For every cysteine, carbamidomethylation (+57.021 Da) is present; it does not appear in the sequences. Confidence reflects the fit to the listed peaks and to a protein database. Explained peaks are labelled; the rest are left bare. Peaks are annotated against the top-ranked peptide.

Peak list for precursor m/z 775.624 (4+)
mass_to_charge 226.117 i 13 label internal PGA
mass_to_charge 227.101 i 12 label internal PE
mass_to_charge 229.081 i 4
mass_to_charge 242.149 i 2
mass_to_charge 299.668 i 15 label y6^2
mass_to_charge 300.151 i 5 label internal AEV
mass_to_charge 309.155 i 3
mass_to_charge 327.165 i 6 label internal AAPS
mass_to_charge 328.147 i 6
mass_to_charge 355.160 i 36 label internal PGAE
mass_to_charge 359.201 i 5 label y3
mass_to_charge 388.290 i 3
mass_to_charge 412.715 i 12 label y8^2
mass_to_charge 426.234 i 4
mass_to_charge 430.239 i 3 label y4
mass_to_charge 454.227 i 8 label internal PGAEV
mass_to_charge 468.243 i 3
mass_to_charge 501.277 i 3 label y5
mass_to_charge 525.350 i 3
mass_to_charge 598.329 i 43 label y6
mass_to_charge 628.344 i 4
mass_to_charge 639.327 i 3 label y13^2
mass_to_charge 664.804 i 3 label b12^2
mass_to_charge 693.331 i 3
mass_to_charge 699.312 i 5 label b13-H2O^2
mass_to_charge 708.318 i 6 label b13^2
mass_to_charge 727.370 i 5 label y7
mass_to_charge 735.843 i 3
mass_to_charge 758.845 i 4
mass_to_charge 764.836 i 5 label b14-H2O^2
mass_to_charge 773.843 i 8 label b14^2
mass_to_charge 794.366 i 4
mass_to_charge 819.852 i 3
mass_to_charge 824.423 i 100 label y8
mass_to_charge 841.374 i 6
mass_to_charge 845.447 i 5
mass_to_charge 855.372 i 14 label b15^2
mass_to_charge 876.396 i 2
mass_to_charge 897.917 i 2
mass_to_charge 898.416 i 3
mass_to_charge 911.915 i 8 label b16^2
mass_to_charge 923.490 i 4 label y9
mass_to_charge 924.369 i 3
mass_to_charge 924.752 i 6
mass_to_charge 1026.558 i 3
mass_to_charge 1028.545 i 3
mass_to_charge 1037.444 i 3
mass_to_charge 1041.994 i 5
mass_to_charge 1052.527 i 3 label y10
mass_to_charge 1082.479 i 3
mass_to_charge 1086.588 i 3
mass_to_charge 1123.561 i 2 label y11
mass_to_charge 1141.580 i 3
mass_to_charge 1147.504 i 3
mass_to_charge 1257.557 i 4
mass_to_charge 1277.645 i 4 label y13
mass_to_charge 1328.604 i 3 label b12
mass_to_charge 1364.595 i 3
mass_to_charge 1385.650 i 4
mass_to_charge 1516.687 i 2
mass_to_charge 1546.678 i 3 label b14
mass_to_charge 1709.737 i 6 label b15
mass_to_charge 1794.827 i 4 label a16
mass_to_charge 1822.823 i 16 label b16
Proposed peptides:
* APCQAGDLRDMISMYLPGAEVPEPAAPSR, almost certain
Modified residues: only the fixed ones
Elemental formula: C132H211N37O43S3
Calculated monoisotopic mass: 3098.4624 Da
Intensity explained: 75%

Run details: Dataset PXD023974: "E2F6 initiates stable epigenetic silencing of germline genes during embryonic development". The biological source of the sample is Mus musculus. Sample details: strain: E14TG2a embryonic stem cells; material: nuclear extract; genotype: 3xHA-E2F6 expressing; treatment: anti-HA immunoprecipitation. The instrument was Q Exactive Plus.